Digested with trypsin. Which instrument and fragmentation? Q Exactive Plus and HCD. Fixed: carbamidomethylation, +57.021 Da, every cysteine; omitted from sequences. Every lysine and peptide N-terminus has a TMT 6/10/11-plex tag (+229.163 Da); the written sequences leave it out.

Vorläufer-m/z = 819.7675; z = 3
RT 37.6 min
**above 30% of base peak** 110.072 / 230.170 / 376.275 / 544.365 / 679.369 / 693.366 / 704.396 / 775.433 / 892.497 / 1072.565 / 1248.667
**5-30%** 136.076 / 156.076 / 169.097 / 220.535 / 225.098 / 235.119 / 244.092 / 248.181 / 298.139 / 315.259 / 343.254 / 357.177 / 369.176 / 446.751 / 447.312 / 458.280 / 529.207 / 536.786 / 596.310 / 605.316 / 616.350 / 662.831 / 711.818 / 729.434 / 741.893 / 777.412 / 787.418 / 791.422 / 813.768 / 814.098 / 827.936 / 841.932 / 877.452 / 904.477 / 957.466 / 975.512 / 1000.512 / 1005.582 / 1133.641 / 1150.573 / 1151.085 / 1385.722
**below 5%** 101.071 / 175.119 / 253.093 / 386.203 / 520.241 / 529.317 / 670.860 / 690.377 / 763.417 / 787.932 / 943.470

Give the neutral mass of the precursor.
2456.281 Da = 3 × (m/z − 1.00728).

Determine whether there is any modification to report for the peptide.
None to report.

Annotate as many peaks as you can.
376.275: y1
447.312: y2
544.365: y3
704.396: y4
775.433: y5
904.477: y6
975.512: y7
1072.565: y8
536.786: y8++
605.316: y9++
662.831: y10++
1000.512: y16++
343.254: b1
458.280: b2
529.317: b3
616.350: b4
729.434: b5
892.497: b6
1005.582: b7
1133.641: b8
1248.667: b9
1385.722: b10
693.366: b10++
741.893: b11++
777.412: b12++
841.932: b13++
877.452: b14++
957.466: b15++
596.310: y9-H2O++
315.259: a1
813.768: prec-H2O+++
814.098: prec-NH3+++
169.097: internal PA
225.098: internal DH-CO
235.119: internal HP
244.092: internal QD
253.093: internal DH
298.139: internal PAE
357.177: internal LQD
369.176: internal PAEA
520.241: internal YLQD
529.207: internal PAEAC
101.071: Q immonium
110.072: H immonium
136.076: Y immonium
230.170: tag ion

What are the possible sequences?
LDASIYLQDHPAEACPAK 0.99

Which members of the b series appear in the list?
b1, b2, b3, b4, b5, b6, b7, b8, b9, b10, b11, b12, b13, b14 and b15.

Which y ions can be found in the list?
y1, y2, y3, y4, y5, y6, y7, y8, y9, y10 and y16.

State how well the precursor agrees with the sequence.
+1.3 ppm, based on a calculated m/z of 819.7665.